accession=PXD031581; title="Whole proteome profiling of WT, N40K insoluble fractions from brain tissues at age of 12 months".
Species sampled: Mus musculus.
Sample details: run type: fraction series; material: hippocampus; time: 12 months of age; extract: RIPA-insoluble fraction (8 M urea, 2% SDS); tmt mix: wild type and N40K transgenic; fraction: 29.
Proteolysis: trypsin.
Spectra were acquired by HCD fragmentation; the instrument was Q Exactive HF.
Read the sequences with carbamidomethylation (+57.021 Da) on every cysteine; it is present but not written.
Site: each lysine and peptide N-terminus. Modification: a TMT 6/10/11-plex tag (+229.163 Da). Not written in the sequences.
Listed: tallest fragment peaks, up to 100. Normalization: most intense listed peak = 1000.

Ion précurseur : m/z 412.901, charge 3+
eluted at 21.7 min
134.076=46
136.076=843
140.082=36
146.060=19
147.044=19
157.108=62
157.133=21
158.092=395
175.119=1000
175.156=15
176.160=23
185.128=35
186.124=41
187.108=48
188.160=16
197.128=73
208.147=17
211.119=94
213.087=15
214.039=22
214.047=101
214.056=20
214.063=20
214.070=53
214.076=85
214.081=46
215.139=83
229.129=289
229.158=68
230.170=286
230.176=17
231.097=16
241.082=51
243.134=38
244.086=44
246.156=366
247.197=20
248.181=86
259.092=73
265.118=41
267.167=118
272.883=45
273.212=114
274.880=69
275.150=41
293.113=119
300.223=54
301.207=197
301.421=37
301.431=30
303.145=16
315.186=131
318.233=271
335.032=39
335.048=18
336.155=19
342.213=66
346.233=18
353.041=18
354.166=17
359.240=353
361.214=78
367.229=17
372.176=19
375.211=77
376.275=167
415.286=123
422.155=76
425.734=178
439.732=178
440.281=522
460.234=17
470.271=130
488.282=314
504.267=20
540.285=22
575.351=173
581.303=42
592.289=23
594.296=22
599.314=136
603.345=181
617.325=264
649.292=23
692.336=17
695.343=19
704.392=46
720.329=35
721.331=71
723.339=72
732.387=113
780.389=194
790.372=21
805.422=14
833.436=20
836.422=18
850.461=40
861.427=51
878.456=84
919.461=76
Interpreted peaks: y1 (175.119), imm(Y) (136.076), b2-NH3 (440.281), y1-NH3 (158.092), y2 (246.156), y3 (359.240), y4 (488.282), y2-NH3 (229.129), tag ion (230.170), y5 (617.325), b1 (301.207), y6 (780.389), b3-NH3 (603.345), b5^2 (439.732), y5-H2O (599.314), y4-H2O (470.271), int(YE) (293.113), a1 (273.212), b4-NH3 (732.387), b5 (878.456), int(EI-CO) (215.139), b4^2 (375.211), int(YEE) (422.155), y7-NH3 (919.461), int(EE) (259.092), b2^2 (229.158), y3-NH3 (342.213), y1-H2O (157.108), b5-NH3 (861.427), int(EE-H2O) (241.082), int(YE-CO) (265.118), a5 (850.461), int(EI) (243.134), int(IA) (185.128), int(IA-CO) (157.133), int(EEI) (372.176), y7-NH3^2 (460.234), int(EEI-H2O) (354.166), int(EE-CO) (231.097)
Matches:
  ARYEEIAR	99%
Modified residues: only the fixed ones
Formula: C51[13C]4H90N15[15N]O16
Monoisotopic mass: 1235.6825 Da
Explained intensity: 69%
Cleavages seen: 7 of 7
Measured neutral mass: 1235.681 Da
Order not fixed by the main ion series: none